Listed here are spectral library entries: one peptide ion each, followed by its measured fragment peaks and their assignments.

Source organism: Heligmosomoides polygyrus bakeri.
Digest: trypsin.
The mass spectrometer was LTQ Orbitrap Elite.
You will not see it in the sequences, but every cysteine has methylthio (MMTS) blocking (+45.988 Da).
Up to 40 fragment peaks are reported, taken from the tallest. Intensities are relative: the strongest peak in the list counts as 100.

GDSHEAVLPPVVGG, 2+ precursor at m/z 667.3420
110.071 <2%> <imm(H)>;
133.060 <3%> <y2>;
157.098 <8%> <int VG>;
169.133 <3%> <int PV-CO>;
197.128 <3%> <int PV>;
212.138 <2%>;
232.129 <25%> <y3>;
266.186 <9%>;
294.181 <17%> <int PPV>;
296.198 <3%> <int PVV>;
365.251 <4%>;
393.250 <12%> <int PPVV>;
396.169 <2%>;
397.177 <6%>;
405.193 <5%> <b8²⁺>;
428.250 <6%> <y5>;
439.722 <4%>;
445.704 <21%>;
450.271 <3%> <int PPVVG>;
453.719 <70%> <b9²⁺>;
488.246 <5%>;
495.239 <14%>;
502.246 <36%> <b10²⁺>;
523.751 <5%>;
525.301 <54%> <y6>;
537.783 <5%>;
544.772 <5%>;
551.781 <9%> <b11²⁺>;
573.283 <3%>;
597.227 <12%> <b6>;
696.295 <36%> <b7>;
710.311 <4%>;
781.385 <8%> <a8>;
791.365 <5%> <b8-H2O>;
793.346 <4%>;
809.379 <100%> <b8>;
863.425 <3%>;
890.406 <3%>;
906.427 <9%> <b9>;
1102.552 <24%> <b11>
Probability correct: 99%